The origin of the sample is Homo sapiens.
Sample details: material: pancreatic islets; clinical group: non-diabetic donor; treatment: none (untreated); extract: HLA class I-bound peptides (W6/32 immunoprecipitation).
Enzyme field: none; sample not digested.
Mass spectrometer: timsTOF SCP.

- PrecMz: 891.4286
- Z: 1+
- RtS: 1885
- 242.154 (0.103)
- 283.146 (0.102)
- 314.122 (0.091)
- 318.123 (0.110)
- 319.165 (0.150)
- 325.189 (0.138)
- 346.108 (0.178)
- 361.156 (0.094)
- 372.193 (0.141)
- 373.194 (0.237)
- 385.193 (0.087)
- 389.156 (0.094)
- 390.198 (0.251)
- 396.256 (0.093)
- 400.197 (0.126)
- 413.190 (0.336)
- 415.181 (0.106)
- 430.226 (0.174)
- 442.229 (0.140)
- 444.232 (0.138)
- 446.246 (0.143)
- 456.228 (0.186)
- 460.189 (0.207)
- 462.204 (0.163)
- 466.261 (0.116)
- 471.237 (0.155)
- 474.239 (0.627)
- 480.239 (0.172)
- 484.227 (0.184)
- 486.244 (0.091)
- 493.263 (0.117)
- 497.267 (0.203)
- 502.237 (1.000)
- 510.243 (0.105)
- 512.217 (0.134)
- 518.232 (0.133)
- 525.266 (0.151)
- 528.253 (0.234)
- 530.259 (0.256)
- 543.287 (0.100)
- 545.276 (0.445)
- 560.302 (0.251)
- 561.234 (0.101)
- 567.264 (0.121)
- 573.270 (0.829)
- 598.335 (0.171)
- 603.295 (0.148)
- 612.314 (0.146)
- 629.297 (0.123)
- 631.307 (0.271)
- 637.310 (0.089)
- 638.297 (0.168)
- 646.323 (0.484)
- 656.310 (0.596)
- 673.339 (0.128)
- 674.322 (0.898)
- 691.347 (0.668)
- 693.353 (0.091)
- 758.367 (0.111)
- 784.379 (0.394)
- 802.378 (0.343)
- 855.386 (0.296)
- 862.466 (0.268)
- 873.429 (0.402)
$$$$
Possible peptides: {"AEMGLATQA": "near certain"}
Elemental formula: C36H62N10O14S
Mass error: +5.1 ppm
Explained intensity: 56%
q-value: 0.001
Species: Homo sapiens
Order not fixed by the main ion series: A1-E2
Annotation: y3 (319.165); y4 (390.198); y6 (560.302); y7 (691.347); b4 (389.156); b5 (502.237); b6 (573.270); b7 (674.322); b8 (802.378); y4-18 (372.193); y6-17 (543.287); y7-18 (673.339); b5-18 (484.227); b7-18 (656.310); b8-18 (784.379); a4 (361.156); a5 (474.239); a6 (545.276); a7 (646.323); prec-18 (873.429); int(GLA) (242.154); int(MGLA) (373.194)